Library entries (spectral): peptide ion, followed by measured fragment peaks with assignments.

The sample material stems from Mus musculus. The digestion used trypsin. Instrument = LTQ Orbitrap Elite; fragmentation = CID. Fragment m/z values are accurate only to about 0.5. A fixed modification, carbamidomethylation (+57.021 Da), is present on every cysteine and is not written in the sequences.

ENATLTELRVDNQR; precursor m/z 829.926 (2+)
- 1415.82	16 y12
- 1243.82	46 y10
- 1242.82	92 b11
- 1226.77	17 y10-NH3
- 1225.75	11
- 1224.74	14 b11-H2O
- 1130.65	15 y9
- 1119.76	11
- 1114.82	20 y9-NH3 isotope
- 1113.64	34 y9-NH3
- 1070.80	10
- 1012.60	11 y8-NH3
- 1003.59	19
- 1002.59	39
- 1001.59	31
- 915.68	12
- 914.58	17
- 821.31	88 p-H2O²⁺
- 817.62	11
- 816.45	37
- 815.49	58
- 812.74	54
- 811.70	19
- 808.58	29
- 765.67	26 y13²⁺
- 658.33	12
- 655.57	19
- 631.45	17 y5
- 541.50	20
- 540.38	34
- 532.32	12 y4
- 511.24	12 b5-H2O
- 418.38	18 y3 isotope
- 417.23	100 y3
- 400.19	17
- 380.31	11
- 366.23	13
- 315.25	16 b3
- 292.24	11
- 244.37	12 b2
Reliability: almost certain, 99%